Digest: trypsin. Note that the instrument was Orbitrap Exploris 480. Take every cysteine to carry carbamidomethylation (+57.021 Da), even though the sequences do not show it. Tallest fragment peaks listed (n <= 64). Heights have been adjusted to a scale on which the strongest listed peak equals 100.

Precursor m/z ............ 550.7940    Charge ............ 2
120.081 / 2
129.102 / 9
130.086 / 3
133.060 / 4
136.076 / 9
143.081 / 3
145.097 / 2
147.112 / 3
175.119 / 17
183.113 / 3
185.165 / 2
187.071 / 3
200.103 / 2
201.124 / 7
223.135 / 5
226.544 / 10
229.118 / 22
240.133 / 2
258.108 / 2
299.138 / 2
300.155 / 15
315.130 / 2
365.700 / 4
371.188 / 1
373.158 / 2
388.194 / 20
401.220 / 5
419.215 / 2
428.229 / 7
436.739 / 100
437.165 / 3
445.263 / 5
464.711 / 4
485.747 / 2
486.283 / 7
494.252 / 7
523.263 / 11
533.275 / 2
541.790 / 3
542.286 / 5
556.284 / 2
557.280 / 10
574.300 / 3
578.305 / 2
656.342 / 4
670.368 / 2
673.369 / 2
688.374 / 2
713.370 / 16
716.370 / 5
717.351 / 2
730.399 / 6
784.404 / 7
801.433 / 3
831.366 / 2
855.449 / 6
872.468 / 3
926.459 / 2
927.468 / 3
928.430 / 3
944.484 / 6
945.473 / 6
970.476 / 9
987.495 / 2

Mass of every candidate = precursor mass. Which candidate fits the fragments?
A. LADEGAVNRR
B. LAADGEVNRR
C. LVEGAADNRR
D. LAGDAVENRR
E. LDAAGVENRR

E (LDAAGVENRR). b and y ions that find a matching peak: 8 for A, 9 for B, 5 for C, 7 for D and 16 for E.

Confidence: almost certain, 99%
Marked peaks: 143.081 = int(AA); 175.119 = y1; 187.071 = int(DA); 200.103 = int(AAG); 201.124 = a2; 229.118 = b2; 258.108 = int(DAA); 300.155 = b3; 315.130 = int(DAAG); 365.700 = y6(2+); 371.188 = b4; 401.220 = y7(2+); 436.739 = y8(2+); 445.263 = y3; 494.252 = y9(2+); 541.790 = precursor-18(2+); 542.286 = precursor-17(2+); 557.280 = y4-17; 574.300 = y4; 656.342 = y5-17; 673.369 = y5; 713.370 = y6-17; 730.399 = y6; 784.404 = y7-17; 801.433 = y7; 855.449 = y8-17; 872.468 = y8; 926.459 = b9; 970.476 = y9-17; 987.495 = y9